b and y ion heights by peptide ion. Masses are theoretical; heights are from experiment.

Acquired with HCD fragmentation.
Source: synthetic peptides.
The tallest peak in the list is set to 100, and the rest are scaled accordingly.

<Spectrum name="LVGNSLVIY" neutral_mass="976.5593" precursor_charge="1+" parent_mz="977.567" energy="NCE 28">
<m_z>796.493 765.414 683.409 594.350 584.340 471.256 394.234 384.224 295.165 270.181 213.160</m_z>
<ab>27 2 76 1 100 77 2 18 9 2 19</ab>
<label>"b(8)" "y(7)" "b(7)" "y(5)" "b(6)" "b(5)" "y(3)" "b(4)" "y(2)" "b(3)" "b(2)"</label>
</Spectrum>

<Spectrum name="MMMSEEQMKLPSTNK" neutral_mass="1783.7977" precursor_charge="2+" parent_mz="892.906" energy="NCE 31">
<m_z>1524.656 1522.724 1423.609 1391.683 1336.577 1304.651 1239.524 1175.609 1126.440 1046.566 998.345 918.508 867.305 827.386 787.467 761.866 739.246 696.345 659.372 652.829 610.203 588.308 546.288 481.161 459.758 449.235 394.129 362.203 263.088 261.156 147.113</m_z>
<ab>1 12 2 21 2 12 33 14 5 13 8 20 12 12 20 26 5 17 31 4 2 4 100 5 1 8 10 11 52 16 7</ab>
<label>"b(13)" "y(13)" "b(12)" "y(12)" "b(11)" "y(11)" "b(10)" "y(10)" "b(9)" "y(9)" "b(8)" "y(8)" "b(7)" "y(14)++" "y(7)" "y(13)++" "b(6)" "y(12)++" "y(6)" "y(11)++" "b(5)" "y(10)++" "y(5)" "b(4)" "y(8)++" "y(4)" "b(3)" "y(3)" "b(2)" "y(2)" "y(1)"</label>
</Spectrum>

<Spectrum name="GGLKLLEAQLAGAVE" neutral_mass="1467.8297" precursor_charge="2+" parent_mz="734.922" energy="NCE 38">
<m_z>1222.715 1151.678 1094.657 1023.620 910.536 782.477 711.440 582.397 576.343 559.309 547.832 512.313 469.313 455.771 446.225 391.742 375.187 356.229 318.166 247.129 228.134 148.060</m_z>
<ab>6 5 3 10 100 34 49 33 3 1 4 23 26 42 3 29 3 20 2 80 22 52</ab>
<label>"b(13)" "b(12)" "b(11)" "b(10)" "b(9)" "b(8)" "b(7)" "b(6)" "b(12)++" "y(6)" "b(11)++" "b(10)++" "b(5)" "b(9)++" "y(5)" "b(8)++" "y(4)" "b(4)" "y(3)" "y(2)" "b(3)" "y(1)"</label>
</Spectrum>

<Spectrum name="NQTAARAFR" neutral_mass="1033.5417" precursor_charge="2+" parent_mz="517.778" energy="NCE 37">
<m_z>860.437 792.448 713.369 691.400 642.332 460.757 396.727 393.224 346.204 322.187 243.109 175.119</m_z>
<ab>22 21 7 10 9 22 12 28 8 11 64 100</ab>
<label>"b(8)" "y(7)" "b(7)" "y(6)" "b(6)" "y(8)++" "y(7)++" "y(3)" "y(6)++" "y(2)" "b(2)" "y(1)"</label>
</Spectrum>

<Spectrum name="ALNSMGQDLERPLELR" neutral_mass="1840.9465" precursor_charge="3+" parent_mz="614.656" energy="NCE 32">
<m_z>885.962 829.420 783.484 777.883 772.398 728.882 663.362 634.852 627.382 570.822 513.309 456.767 392.245 386.203 299.171 288.203 185.128 175.119</m_z>
<ab>2 100 2 5 57 36 67 4 5 5 16 1 4 3 5 20 18 9</ab>
<label>"y(15)++" "y(14)++" "y(6)" "b(14)++" "y(13)++" "y(12)++" "y(11)++" "y(10)++" "y(5)" "y(9)++" "y(8)++" "y(7)++" "y(6)++" "b(4)" "b(3)" "y(2)" "b(2)" "y(1)"</label>
</Spectrum>

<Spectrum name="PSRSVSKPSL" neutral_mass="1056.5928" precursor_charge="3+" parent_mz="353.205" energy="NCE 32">
<m_z>742.421 614.326 531.314 527.294 480.777 444.282 428.225 420.240 371.714 341.193 316.187 307.666 219.134 214.616 185.092 171.100 132.102</m_z>
<ab>44 28 6 21 80 4 14 4 38 12 100 7 32 9 57 7 25</ab>
<label>"b(7)" "b(6)" "y(5)" "b(5)" "y(9)++" "y(4)" "b(4)" "b(8)++" "b(7)++" "b(3)" "y(3)" "b(6)++" "y(2)" "b(4)++" "b(2)" "b(3)++" "y(1)"</label>
</Spectrum>

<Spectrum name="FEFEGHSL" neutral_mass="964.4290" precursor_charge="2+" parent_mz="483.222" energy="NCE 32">
<m_z>818.368 689.325 542.257 424.187 413.214 374.158 356.193 345.166 277.118 219.134 132.102 110.071</m_z>
<ab>23 86 35 3 53 1 41 5 100 9 12 34</ab>
<label>"y(7)" "y(6)" "y(5)" "b(3)" "y(4)" "b(6)++" "y(3)" "y(6)++" "b(2)" "y(2)" "y(1)" "H immonium"</label>
</Spectrum>

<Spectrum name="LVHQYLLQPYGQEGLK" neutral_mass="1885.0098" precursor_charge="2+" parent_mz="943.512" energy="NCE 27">
<m_z>1673.865 1569.806 1536.806 1408.747 1255.683 1245.684 1132.600 1019.516 995.567 891.457 886.970 867.509 837.436 813.917 794.404 754.425 641.341 631.341 478.277 446.261 350.219 317.218 147.113</m_z>
<ab>2 1 19 42 4 28 35 21 41 100 6 25 92 1 1 32 30 10 23 5 32 8 5</ab>
<label>"y(14)" "b(13)" "y(13)" "y(12)" "b(10)" "y(11)" "y(10)" "y(9)" "b(8)" "y(8)" "y(15)++" "b(7)" "y(14)++" "b(14)++" "y(7)" "b(6)" "b(5)" "y(6)" "b(4)" "y(4)" "b(3)" "y(3)" "y(1)"</label>
</Spectrum>

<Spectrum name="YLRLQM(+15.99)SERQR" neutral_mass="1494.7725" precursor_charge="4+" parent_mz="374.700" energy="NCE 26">
<m_z>532.269 475.727 444.910 433.256 411.698 407.216 338.180 230.143 175.119</m_z>
<ab>2 1 100 1 5 32 3 1 1</ab>
<label>"y(8)++" "y(7)++" "y(10)+++" "b(3)" "y(6)++" "y(9)+++" "y(5)++" "y(3)++" "y(1)"</label>
</Spectrum>